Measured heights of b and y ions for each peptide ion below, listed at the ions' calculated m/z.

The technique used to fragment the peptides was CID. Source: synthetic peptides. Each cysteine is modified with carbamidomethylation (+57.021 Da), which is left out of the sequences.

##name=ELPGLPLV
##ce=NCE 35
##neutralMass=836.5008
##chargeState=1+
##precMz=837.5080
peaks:
595.381: 100 [y6]
510.292: 26 [b5]
328.223: 20 [y3]
720.429: 12 [b7]
607.345: 3 [b6]
397.208: 2 [b4]

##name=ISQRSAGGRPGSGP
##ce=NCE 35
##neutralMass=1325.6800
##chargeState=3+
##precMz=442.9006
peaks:
607.305: 100 [y13 2+]
563.789: 78 [y12 2+]
606.316: 42 [b13 2+]
684.342: 15 [y8]
577.805: 12 [b12 2+]
499.760: 10 [y11 2+]
173.092: 8 [y2]
201.123: 8 [b2]
457.252: 6 [b9 2+]
322.180: 4 [b6 2+]
342.675: 4 [y8 2+]
414.198: 4 [y5]
421.709: 3 [y10 2+]
534.289: 3 [b11 2+]
627.321: 2 [y7]
643.352: 2 [b6]
378.193: 1 [y9 2+]
570.299: 1 [y6]

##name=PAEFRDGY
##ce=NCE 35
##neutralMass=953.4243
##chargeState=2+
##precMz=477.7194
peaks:
786.342: 100 [y6]
857.379: 46 [y7]
657.299: 43 [y5]
169.097: 27 [b2]
358.672: 24 [b6 2+]
298.140: 16 [b3]
387.182: 14 [b7 2+]
182.081: 11 [y1]
510.231: 10 [y4]
773.358: 9 [b7]
445.208: 6 [b4]
601.309: 5 [b5]
716.336: 4 [b6]
239.103: 3 [y2]
429.193: 2 [y7 2+]
301.158: 1 [b5 2+]
354.130: 1 [y3]
393.674: 1 [y6 2+]

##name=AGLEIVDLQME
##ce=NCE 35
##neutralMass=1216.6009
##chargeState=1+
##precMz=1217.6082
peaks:
1070.555: 100 [b10]
939.515: 97 [b9]
811.456: 67 [b8]
698.372: 29 [b7]
583.345: 12 [b6]
734.339: 8 [y6]
484.277: 5 [b5]
847.423: 5 [y7]
635.271: 4 [y5]
976.466: 2 [y8]
371.193: 1 [b4]
1146.571: 1 [y10]

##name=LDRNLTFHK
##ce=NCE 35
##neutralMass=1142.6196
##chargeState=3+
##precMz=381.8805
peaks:
515.775: 100 [y8 2+]
499.262: 57 [b4]
431.240: 55 [y3]
532.288: 41 [y4]
458.262: 33 [y7 2+]
357.201: 28 [b6 2+]
284.172: 16 [y2]
266.648: 10 [y4 2+]
306.677: 10 [b5 2+]
612.346: 10 [b5]
147.113: 9 [y1]
229.118: 9 [b2]
323.190: 5 [y5 2+]
216.124: 3 [y3 2+]
250.135: 2 [b4 2+]
385.219: 2 [b3]
713.394: 2 [b6]
860.462: 2 [b7]